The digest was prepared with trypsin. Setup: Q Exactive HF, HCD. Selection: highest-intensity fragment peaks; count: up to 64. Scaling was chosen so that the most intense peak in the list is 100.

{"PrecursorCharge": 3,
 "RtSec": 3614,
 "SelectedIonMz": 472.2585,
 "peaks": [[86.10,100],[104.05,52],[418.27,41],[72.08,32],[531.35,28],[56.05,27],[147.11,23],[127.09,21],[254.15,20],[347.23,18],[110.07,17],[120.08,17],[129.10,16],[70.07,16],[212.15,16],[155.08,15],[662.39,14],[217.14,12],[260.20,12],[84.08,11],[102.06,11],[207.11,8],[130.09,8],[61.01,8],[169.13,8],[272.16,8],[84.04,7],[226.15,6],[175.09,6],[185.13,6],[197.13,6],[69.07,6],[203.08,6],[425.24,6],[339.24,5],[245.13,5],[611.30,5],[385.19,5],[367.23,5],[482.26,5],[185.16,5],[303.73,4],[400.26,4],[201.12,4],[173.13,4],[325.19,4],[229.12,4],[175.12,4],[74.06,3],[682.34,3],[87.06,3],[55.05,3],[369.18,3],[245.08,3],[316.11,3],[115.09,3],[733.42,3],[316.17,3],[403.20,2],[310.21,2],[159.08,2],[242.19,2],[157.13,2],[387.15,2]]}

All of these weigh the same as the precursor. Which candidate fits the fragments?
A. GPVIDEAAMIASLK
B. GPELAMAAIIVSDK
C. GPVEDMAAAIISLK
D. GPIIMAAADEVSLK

A, that is, GPVIDEAAMIASLK.

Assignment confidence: confident, 99%
Peak identities: 147.11: y1+, 74.06: y1++, 260.20: y2+, 347.23: y3+, 418.27: y4+, 531.35: y5+, 662.39: y6+, 733.42: y7+, 155.08: b2+, 254.15: b3+, 367.23: b4+, 482.26: b5+, 611.30: b6+, 682.34: b7+, 129.10: y1-H2O+, 130.09: y1-NH3+, 242.19: y2-H2O+, 400.26: y4-H2O+, 201.12: y4-NH3++, 127.09: a2+, 226.15: a3+, 339.24: a4+, 157.13: internal-IA-CO, 159.08: internal-AS, 169.13: internal-PV-CO, 175.09: internal-AM-CO, 185.13: internal-IA, 197.13: internal-PV, 203.08: internal-AM, 217.14: internal-MI-CO, 229.12: internal-ID, 245.08: internal-DE, 245.13: internal-MI, 272.16: internal-IAS, 310.21: internal-PVI, 316.11: internal-DEA, 316.17: internal-AMI, 387.15: internal-DEAA, 403.20: internal-MIAS, 425.24: internal-PVID, 70.07: immonium P, 72.08: immonium V, 84.04: immonium E-H2O, 84.08: immonium K-NH3, 86.10: immonium L/I, 102.06: immonium E, 104.05: immonium M